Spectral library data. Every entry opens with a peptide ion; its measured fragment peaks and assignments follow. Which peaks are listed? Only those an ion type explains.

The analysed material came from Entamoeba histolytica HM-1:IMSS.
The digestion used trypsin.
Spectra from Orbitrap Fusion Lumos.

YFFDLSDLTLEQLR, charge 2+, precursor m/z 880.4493
175.119 328 y1
283.144 999 a2
311.139 693 b2
759.436 388 y6
872.524 368 y7
1074.575 506 y9
1187.666 339 y10
1188.667 355 y10 13C
1302.694 282 y11
Assignment confidence: 0.99

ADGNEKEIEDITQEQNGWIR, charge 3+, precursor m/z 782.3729
172.072 50 internal-GN
175.119 494 y1
187.071 120 b2
187.144 40 internal-IT-CO
197.129 69 internal-IT-H2O
201.123 204 internal-DI-CO
212.103 66 internal-TQ-H2O
215.139 91 internal-IT
226.083 41 b3-H2O
227.066 55 internal-ED-H2O
229.118 45 internal-DI
230.114 319 internal-TQ
240.098 90 internal-QE-H2O
243.110 43 internal-QN
243.134 67 internal-EI
244.094 62 b3
245.078 112 internal-ED
258.109 103 internal-QE
271.176 52 y2-NH3
288.203 331 y2
312.156 73 internal-DIT-H2O
330.166 53 internal-DIT
358.159 52 internal-IED
359.157 83 internal-TQE
474.283 118 y3
487.176 108 b5
506.752 148 y8-H2O++
531.303 365 y4
542.231 40 b10-H2O++
551.238 190 b10++
628.318 62 y5-NH3
645.346 528 y5
649.299 81 b12-H2O++
658.305 104 b12++
726.298 94 b7-H2O
744.315 263 b7
756.376 181 y6-NH3
773.404 709 y6
840.375 69 b8-NH3
857.400 276 b8
884.440 102 y7-H2O
885.425 141 y7-NH3
902.447 999 y7
968.437 40 b9-H2O
986.440 228 b9
1012.489 66 y8-H2O
1013.483 260 y8-NH3
1030.508 690 y8
1083.458 98 b10-H2O
1084.443 107 b10-NH3
1101.469 871 b10
1113.544 58 y9-H2O
1114.533 118 y9-NH3
1131.553 625 y9
1196.542 57 b11-H2O
1214.554 212 b11
1315.605 61 b12
Assignment confidence: 0.99

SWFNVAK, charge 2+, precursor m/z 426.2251
120.081 999 Imm-F
129.102 209 y1-H2O
130.086 119 y1-NH3
147.113 321 y1
159.092 94 Imm-W
200.140 39 y2-H2O
201.123 25 y2-NH3
218.150 226 y2
246.124 690 a2
274.119 193 b2
285.153 40 internal-NVA
317.218 120 y3
361.187 203 internal-FNV
374.195 87 y6-NH3++
414.235 24 y4-NH3
431.262 103 y4
432.225 32 internal-FNVA
578.329 660 y5
Assignment confidence: 0.99

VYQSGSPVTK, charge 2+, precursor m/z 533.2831
129.102 422 y1-H2O
130.086 108 y1-NH3
136.076 999 Imm-Y
147.113 229 y1
169.133 71 internal-PV-CO
197.129 56 internal-PV
235.144 634 a2
245.125 101 b2-H2O
248.161 108 y2
263.140 137 b2
292.129 101 internal-YQ
393.209 253 y8-H2O++
444.283 297 y4
588.335 163 y6
675.366 522 y7
785.415 119 y8-H2O
786.399 278 y8-NH3
803.422 252 y8
Assignment confidence: 0.99

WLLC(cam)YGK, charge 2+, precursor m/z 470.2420
101.107 46 Imm-K
129.102 985 y1-H2O
130.086 215 y1-NH3
133.043 116 Imm-C(cam)
136.076 512 Imm-Y
147.113 335 y1
159.092 999 Imm-W
186.124 54 y2-H2O
204.134 268 y2
272.176 536 a2
300.171 68 b2
367.197 472 y3
381.123 39 internal-C(cam)YG
387.207 97 internal-LLC(cam)
437.185 59 internal-LC(cam)Y
461.730 112 precursor-NH3++
527.229 434 y4
640.312 651 y5
753.395 539 y6
Assignment confidence: 0.99

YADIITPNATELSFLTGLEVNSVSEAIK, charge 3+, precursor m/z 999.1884
207.113 180 a2
212.104 96 internal-PN
215.139 133 internal-IT
229.118 68 internal-DI
235.108 239 b2
243.134 95 internal-EL
260.197 98 y2
283.141 122 internal-PNA
288.119 115 internal-SEA
300.155 227 internal-ADI
331.235 114 y3
342.203 66 internal-DII
350.135 999 b3
384.188 140 internal-TPNA
387.187 54 internal-VSEA
401.204 74 internal-TGLE
435.225 460 a4
443.250 66 y4-NH3
460.277 113 y4
463.219 599 b4
513.227 196 internal-PNATE
547.309 434 y5
576.304 332 b5
626.313 165 internal-PNATEL
646.376 145 y6
649.353 55 a6
659.339 179 b6-H2O
677.350 345 b6
733.406 245 y7
830.423 92 y8-NH3
847.452 644 y8
946.521 682 y9
959.489 67 b9
1075.561 711 y10
1188.645 246 y11
1245.669 709 y12
1329.687 69 y13-NH3
1346.714 759 y13
1371.679 238 b13-H2O
1389.679 70 b13
1459.797 204 y14
1606.878 91 y15
1693.904 98 y16
Assignment confidence: 0.99